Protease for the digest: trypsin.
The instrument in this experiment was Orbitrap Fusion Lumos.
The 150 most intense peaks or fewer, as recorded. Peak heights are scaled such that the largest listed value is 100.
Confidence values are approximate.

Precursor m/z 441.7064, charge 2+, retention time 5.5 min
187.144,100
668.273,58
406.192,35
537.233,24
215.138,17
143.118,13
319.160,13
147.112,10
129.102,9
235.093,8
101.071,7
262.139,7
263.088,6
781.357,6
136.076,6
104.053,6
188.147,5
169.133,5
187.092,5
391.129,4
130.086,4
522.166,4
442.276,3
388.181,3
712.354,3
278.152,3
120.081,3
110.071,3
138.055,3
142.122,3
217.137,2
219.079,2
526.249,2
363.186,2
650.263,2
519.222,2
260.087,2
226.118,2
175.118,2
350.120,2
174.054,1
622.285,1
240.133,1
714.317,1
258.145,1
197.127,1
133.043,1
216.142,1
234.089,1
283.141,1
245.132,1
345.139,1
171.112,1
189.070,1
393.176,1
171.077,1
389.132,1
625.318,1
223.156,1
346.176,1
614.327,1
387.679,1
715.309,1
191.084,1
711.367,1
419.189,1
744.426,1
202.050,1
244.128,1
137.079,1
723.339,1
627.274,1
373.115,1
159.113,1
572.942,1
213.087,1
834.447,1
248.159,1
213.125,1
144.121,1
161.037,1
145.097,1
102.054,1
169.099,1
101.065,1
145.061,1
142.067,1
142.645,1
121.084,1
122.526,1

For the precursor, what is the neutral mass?
881.398 Da; that is (m/z − 1.00728) times 2.

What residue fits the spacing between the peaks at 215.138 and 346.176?
It works out to 131.038, which fits methionine (M) (residue mass 131.040).

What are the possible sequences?
TLMMSGDK
Confidence: very strong

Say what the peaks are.
a2 at 187.144; y6 at 668.273; y4 at 406.192; y5 at 537.233; b2 at 215.138; y3 at 319.160; y1 at 147.112; y1-H2O at 129.102; int(MM-CO) at 235.093; y2 at 262.139; int(MM) at 263.088; y7 at 781.357; M immonium at 104.053; a2 isotope at 188.147; int(MSGD) at 391.129; y1-NH3 at 130.086; y4-H2O at 388.181; int(LM-CO) at 217.137; int(MS) at 219.079; y6-H2O at 650.263; y5-H2O at 519.222; int(SGD) at 260.087; int(MMS) at 350.120; b2-H2O at 197.127; b2 isotope at 216.142; int(LM) at 245.132; b3 at 346.176; int(MS-CO) at 191.084; y2-H2O at 244.128; int(SG) at 145.061

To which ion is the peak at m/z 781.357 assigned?
m/z 781.357 represents y7, namely the last 7 residues (LMMSGDK), charge 1+.

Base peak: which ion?
m/z 187.144 is identified as a2, representing the first 2 residues (TL), charge 1+, minus CO.

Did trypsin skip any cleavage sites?
No site was missed.